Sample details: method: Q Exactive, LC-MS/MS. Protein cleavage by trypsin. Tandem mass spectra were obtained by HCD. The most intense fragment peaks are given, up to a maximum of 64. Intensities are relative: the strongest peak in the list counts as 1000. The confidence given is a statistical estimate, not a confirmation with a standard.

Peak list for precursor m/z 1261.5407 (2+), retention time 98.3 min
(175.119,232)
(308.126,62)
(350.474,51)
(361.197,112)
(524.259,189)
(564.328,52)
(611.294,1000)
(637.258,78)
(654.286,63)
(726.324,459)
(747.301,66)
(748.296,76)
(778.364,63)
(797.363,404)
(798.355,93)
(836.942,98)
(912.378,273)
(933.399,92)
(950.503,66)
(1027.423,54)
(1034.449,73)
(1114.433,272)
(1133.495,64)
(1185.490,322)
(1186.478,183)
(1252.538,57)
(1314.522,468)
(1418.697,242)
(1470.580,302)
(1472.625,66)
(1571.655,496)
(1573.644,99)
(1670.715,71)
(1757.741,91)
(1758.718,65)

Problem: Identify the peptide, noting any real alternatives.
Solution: YGSGSGQQSVTGVEASDDAN[Deamidated]SYWR
P(correct): 99%
Next best: -

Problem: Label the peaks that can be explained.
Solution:
175.12: y1 +R
361.20: y2 +W
524.26: y3 +Y
611.29: y4 +S
726.32: y5 +N[Deamidated]
797.36: y6 +A
912.38: y7 +D
1027.42: y8 +D
1114.43: y9 +S
1185.49: y10 +A
1314.52: y11 +E
1571.66: y14 +TGV
1670.72: y15 +V
1757.74: y16 +S
308.13: b3 +YGS
637.26: b7
747.30: b8-H2O
748.30: b8-NH3
933.40: b10-H2O
1034.45: b11-H2O
1252.54: precursor-H2O(2+)

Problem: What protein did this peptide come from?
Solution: Stromal cell-derived factor 2-like protein 1 (SDF2L1, Q9HCN8), residues 60 to 83.

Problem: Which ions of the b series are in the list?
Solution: b3 and b7.

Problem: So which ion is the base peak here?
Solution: m/z 611.294 is labelled y4, which refers to the last 4 residues (SYWR), charge 1+.